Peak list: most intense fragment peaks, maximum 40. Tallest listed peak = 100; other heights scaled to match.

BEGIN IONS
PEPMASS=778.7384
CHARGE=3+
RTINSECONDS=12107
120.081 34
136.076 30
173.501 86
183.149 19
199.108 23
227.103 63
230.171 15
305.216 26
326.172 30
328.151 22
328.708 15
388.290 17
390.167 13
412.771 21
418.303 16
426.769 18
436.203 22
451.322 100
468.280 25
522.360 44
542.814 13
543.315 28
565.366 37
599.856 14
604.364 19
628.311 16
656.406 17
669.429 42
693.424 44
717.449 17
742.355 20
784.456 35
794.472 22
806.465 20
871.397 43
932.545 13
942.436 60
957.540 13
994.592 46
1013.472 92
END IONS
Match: [TMTpro]-YC[Carbamidomethyl]NEAAPETPLDFAK[TMTpro]
Chance of being right: 0.99
PTMs: a TMTpro tag on the N-terminus, carbamidomethylation on C2 and a TMTpro tag on K15
Chemical formula: C92[13C]14H162N20[15N]4O32S
Explained intensity: 60%
Organism: Mus musculus
Annotated peaks:
120.081,imm(F)
136.076,imm(Y)
199.108,internal TP
227.103,internal PE
305.216,cleaved tag
326.172,internal PLD
328.151,internal PET
451.322,y1
468.280,b1
522.360,y2
628.311,b2
669.429,y3
742.355,b3
784.456,y4
871.397,b4
942.436,b5
994.592,y6
1013.472,b6

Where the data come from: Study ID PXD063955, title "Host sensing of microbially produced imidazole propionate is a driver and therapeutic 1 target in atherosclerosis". Biological source: Mus musculus. The digesting enzyme was trypsin. Acquired on Orbitrap Fusion with HCD.